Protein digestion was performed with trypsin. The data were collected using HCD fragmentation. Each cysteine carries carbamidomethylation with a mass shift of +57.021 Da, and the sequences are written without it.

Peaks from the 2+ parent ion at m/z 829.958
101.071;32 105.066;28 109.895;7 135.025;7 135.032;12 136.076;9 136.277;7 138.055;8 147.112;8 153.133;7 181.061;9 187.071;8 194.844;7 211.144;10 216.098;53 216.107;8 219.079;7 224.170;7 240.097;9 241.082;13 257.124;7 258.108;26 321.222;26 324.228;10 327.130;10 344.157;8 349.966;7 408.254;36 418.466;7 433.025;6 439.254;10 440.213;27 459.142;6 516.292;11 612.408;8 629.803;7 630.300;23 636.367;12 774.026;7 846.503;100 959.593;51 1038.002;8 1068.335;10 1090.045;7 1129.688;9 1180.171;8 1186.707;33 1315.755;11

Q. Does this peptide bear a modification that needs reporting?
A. Yes. On the peptide: a heavy SILAC label on K16.

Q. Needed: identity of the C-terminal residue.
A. K (lysine).

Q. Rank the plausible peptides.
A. SQQEGGILPLLDSPAK(+6.02)
Estimated confidence: 99%

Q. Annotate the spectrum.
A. 101.07 is immonium Q, 153.13 is y1, 187.07 is internal-EG, 211.14 is internal-LP, 216.10 is b2, 224.17 is y2, 240.10 is internal-QE-H2O, 257.12 is internal-QQ, 258.11 is internal-QE, 321.22 is y3, 324.23 is internal-ILP, 327.13 is b3-NH3, 344.16 is b3, 408.25 is y4, 439.25 is internal-PLLD, 636.37 is y6, 846.50 is y8, 959.59 is y9, 1129.69 is y11, 1186.71 is y12, 1315.76 is y13